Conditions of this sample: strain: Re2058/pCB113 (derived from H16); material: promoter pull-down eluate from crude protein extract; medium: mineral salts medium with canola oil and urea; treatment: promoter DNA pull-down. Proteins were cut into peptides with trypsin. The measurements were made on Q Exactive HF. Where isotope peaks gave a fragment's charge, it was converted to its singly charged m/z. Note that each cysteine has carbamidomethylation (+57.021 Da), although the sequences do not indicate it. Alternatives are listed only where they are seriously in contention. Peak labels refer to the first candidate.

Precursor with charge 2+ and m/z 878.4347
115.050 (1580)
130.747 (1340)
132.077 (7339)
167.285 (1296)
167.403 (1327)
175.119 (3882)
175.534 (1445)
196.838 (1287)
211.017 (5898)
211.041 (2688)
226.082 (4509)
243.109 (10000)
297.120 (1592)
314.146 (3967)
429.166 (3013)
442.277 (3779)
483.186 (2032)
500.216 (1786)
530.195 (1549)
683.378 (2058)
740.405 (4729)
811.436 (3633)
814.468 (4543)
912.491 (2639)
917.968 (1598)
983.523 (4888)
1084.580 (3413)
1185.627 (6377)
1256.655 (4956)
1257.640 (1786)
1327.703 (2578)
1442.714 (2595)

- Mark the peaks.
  [(175.119, "y1"), (226.082, "b2-NH3"), (243.109, "b2"), (297.120, "b3-NH3"), (314.146, "b3"), (429.166, "b4"), (442.277, "y4"), (483.186, "b5-NH3"), (500.216, "b5"), (683.378, "y7"), (740.405, "y8"), (811.436, "y9"), (912.491, "y10"), (983.523, "y11"), (1084.580, "y12"), (1185.627, "y13"), (1256.655, "y14"), (1327.703, "y15"), (1442.714, "y16")]

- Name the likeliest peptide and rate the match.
  NQADAATTATAGPGSPAVR
Probability: 99%

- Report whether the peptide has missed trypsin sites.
  Missed sites: 0.